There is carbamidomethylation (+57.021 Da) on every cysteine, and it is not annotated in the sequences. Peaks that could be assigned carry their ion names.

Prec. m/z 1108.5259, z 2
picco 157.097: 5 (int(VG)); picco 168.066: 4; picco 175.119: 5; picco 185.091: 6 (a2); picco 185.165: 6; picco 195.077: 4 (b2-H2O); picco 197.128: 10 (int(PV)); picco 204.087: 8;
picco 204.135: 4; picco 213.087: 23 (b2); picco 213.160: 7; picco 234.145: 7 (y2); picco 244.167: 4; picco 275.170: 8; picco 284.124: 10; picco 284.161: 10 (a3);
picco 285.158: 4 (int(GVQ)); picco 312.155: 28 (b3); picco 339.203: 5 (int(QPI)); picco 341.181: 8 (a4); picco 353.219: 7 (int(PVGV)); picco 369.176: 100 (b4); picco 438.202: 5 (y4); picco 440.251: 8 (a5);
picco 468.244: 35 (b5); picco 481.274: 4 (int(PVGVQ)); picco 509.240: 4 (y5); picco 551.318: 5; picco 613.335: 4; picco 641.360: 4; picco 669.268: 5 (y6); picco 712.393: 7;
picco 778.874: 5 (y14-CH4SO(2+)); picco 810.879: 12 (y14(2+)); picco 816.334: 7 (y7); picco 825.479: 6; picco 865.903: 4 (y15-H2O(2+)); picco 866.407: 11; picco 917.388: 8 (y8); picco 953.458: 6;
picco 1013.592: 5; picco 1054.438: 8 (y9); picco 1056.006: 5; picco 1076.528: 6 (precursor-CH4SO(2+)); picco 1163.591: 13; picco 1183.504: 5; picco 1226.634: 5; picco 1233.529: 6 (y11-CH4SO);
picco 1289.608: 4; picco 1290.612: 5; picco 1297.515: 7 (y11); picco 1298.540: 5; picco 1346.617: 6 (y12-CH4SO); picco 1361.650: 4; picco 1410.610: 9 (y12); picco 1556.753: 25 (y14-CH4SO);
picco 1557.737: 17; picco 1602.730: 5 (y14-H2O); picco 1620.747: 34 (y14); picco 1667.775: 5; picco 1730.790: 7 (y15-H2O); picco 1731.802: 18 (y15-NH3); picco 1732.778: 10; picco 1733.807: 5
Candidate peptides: {"(+27.99)-SPVGVQPILNEHTFCAGM(+15.99)SK": "85%", "S(+27.99)PVGVQPILNEHTFCAGM(+15.99)SK": "5%"}
PTMs: formylation on the N-terminus and oxidation on M18
Molecular formula: C95H150N26O31S2
Calculated mass: 2215.0402 Da
Explained intensity: 70%
From protein: Haptoglobin (HP, P00738)
Position in protein: 326-345
Measured neutral mass: 2215.037 Da

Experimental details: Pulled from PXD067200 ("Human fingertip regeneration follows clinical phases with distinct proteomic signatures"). The sample under study is from Homo sapiens. Experimental condition: material: wound fluid; clinical group: fingertip amputation wound; treatment: silicone finger cap. Digestion: trypsin. These spectra were measured on Q Exactive HF.